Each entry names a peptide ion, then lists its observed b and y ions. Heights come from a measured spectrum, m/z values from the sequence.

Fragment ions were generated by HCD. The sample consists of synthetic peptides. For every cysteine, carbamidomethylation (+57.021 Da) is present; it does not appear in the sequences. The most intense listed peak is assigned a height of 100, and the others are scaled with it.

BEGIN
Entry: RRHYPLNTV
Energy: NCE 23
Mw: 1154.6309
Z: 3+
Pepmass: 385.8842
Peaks
118.09/14 "y1"
219.13/9 "y2"
225.64/1 "b3++"
307.17/9 "b4++"
313.21/1 "b2"
355.70/3 "b5++"
412.24/26 "b6++"
469.26/100 "b7++"
519.78/44 "b8++"
END

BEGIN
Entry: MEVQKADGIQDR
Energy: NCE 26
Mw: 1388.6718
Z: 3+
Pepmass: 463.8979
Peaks
175.12/9 "y1"
209.61/1 "y3++"
261.09/43 "b2"
266.15/1 "y4++"
290.15/3 "y2"
360.16/4 "b3"
387.69/1 "y7++"
401.69/1 "b7++"
418.20/24 "y3"
451.74/26 "y8++"
488.22/1 "b4"
515.77/18 "y9++"
531.29/3 "y4"
565.30/95 "y10++"
588.31/24 "y5"
629.82/100 "y11++"
687.35/1 "b6"
703.34/24 "y6"
774.37/38 "y7"
859.40/5 "b8"
902.47/25 "y8"
1030.53/2 "y9"
END

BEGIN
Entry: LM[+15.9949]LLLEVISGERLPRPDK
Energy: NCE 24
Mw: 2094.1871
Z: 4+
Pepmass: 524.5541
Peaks
147.11/3 "y1"
180.10/31 "y3++"
261.13/29 "b2"
294.52/2 "y7+++"
374.21/15 "b3"
385.55/4 "y10+++"
423.24/22 "y11+++"
441.27/2 "y7++"
456.26/15 "y12+++"
487.29/18 "b4"
499.28/4 "y13+++"
505.79/1 "y8++"
515.29/1 "y4"
534.30/20 "y9++"
536.97/14 "y14+++"
574.67/15 "y15+++"
577.82/100 "y10++"
600.38/12 "b5"
612.36/57 "y16+++"
634.36/84 "y11++"
650.37/5 "b17+++"
661.37/19 "y17+++"
683.89/39 "y12++"
729.42/25 "b6"
748.41/32 "y13++"
804.96/43 "y14++"
828.49/16 "b7"
861.50/9 "y15++"
END

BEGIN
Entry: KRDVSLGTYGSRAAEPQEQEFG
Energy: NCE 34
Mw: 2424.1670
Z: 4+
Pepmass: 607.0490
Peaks
223.11/49 "y2"
285.20/2 "b2"
293.67/1 "b5++"
350.21/3 "b6++"
352.15/1 "y3"
378.72/2 "b7++"
400.23/5 "b3"
429.25/5 "b8++"
464.58/1 "b13+++"
488.26/5 "b14+++"
499.30/1 "b4"
510.78/4 "b9++"
531.28/26 "b15+++"
539.29/2 "b10++"
563.63/8 "b16+++"
586.33/2 "b5"
606.31/6 "b17+++"
649.33/5 "b18+++"
660.85/3 "b12++"
696.37/3 "b13++"
699.41/3 "b6"
731.89/13 "b14++"
735.03/5 "b20+++"
756.44/4 "b7"
796.41/100 "b15++"
844.94/8 "b16++"
857.48/2 "b8"
908.97/26 "b17++"
973.49/21 "b18++"
1037.52/4 "b19++"
END

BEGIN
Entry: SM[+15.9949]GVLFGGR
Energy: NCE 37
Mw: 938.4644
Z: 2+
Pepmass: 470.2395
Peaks
175.12/27 "y1"
235.07/27 "b2"
289.16/16 "y3"
292.10/19 "b3"
436.23/32 "y4"
549.31/65 "y5"
648.38/13 "y6"
705.40/100 "y7"
END

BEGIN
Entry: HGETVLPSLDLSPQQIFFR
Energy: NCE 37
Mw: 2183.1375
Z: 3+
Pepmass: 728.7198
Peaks
175.12/21 "y1"
195.09/6 "b2"
322.19/10 "y2"
324.13/9 "b3"
425.18/7 "b4"
468.26/19 "y7++"
469.26/17 "y3"
524.25/33 "b5"
582.34/14 "y4"
637.33/91 "b6"
710.40/23 "y5"
821.42/18 "b8"
838.46/18 "y6"
934.50/4 "b9"
935.51/100 "y7"
1022.54/39 "y8"
1049.53/28 "b10"
1135.63/10 "y9"
1162.61/4 "b11"
1249.64/4 "b12"
1250.65/11 "y10"
END

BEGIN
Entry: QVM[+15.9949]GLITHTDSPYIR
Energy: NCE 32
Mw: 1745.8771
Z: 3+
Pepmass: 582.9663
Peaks
175.12/33 "y1"
228.13/18 "b2"
274.66/9 "y4++"
288.20/5 "y2"
375.17/3 "b3"
448.74/1 "b8++"
451.27/8 "y3"
494.75/79 "y8++"
499.26/5 "b9++"
545.27/66 "y9++"
545.28/66 "b5"
548.32/41 "y4"
601.81/52 "y10++"
635.35/98 "y5"
658.35/14 "y11++"
658.36/14 "b6"
686.86/75 "y12++"
750.38/62 "y6"
760.38/38 "y13++"
809.92/5 "y14++"
851.43/100 "y7"
988.48/34 "y8"
1089.53/31 "y9"
1202.62/7 "y10"
1372.72/1 "y12"
END

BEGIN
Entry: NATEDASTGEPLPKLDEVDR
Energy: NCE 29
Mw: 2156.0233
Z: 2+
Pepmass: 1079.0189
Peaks
175.12/19 "y1"
186.09/10 "b2"
290.15/4 "y2"
389.21/6 "y3"
518.26/23 "y4"
531.20/7 "b5"
591.33/9 "y10++"
602.24/14 "b6"
633.28/12 "y5"
684.36/4 "y12++"
689.27/7 "b7"
746.37/15 "y6"
778.40/12 "y14++"
813.92/36 "y15++"
871.43/14 "y16++"
874.46/7 "y7"
935.96/8 "y17++"
971.52/62 "y8"
976.39/17 "b10"
986.48/23 "y18++"
1022.00/11 "y19++"
1181.65/100 "y10"
1186.52/9 "b12"
1310.70/13 "y11"
1367.72/40 "y12"
1468.76/23 "y13"
1555.80/26 "y14"
1626.83/10 "y15"
1639.78/9 "b16"
1741.86/10 "y16"
1982.92/7 "b19"
END

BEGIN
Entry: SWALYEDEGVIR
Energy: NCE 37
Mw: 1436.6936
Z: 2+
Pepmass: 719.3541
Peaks
175.12/27 "y1"
274.12/100 "b2"
288.20/7 "y2"
345.16/52 "b3"
387.27/2 "y3"
444.29/30 "y4"
458.24/2 "b4"
573.34/59 "y5"
688.36/27 "y6"
817.41/37 "y7"
980.47/79 "y8"
1093.55/42 "y9"
1164.59/57 "y10"
END

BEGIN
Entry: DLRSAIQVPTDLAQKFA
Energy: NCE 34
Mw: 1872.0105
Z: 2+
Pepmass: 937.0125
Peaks
229.12/14 "b2"
237.12/5 "y2"
365.22/38 "y3"
442.25/6 "b8++"
598.82/8 "b11++"
656.37/15 "b6"
677.40/10 "y6"
784.43/28 "b7"
879.50/14 "y16++"
883.50/100 "b8"
892.49/40 "b16++"
990.53/28 "y9"
1081.60/11 "b10"
1196.63/30 "b11"
1309.71/10 "b12"
1380.75/18 "b13"
1508.81/8 "b14"
END

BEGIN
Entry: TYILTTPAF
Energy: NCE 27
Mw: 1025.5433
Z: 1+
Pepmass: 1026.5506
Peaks
237.12/14 "y2"
265.12/45 "b2"
334.18/100 "y3"
378.20/87 "b3"
435.22/42 "y4"
491.29/33 "b4"
536.27/9 "y5"
592.33/15 "b5"
649.36/12 "y6"
693.38/17 "b6"
861.47/10 "b8"
END

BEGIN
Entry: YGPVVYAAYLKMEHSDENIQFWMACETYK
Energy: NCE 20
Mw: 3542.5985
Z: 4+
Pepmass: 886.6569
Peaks
147.11/9 "y1"
310.18/7 "y2"
411.22/9 "y3"
516.28/9 "b5"
544.73/23 "y8++"
618.26/22 "y9++"
682.29/7 "y10++"
689.99/7 "b18+++"
700.30/25 "y5"
727.68/12 "b19+++"
770.37/25 "b20+++"
771.33/94 "y6"
819.39/12 "b21+++"
821.42/11 "b8"
902.37/100 "y7"
1034.48/34 "b18++"
1088.45/54 "y8"
1091.02/29 "b19++"
1155.05/44 "b20++"
1228.58/43 "b21++"
1235.52/49 "y9"
1321.62/9 "b22++"
END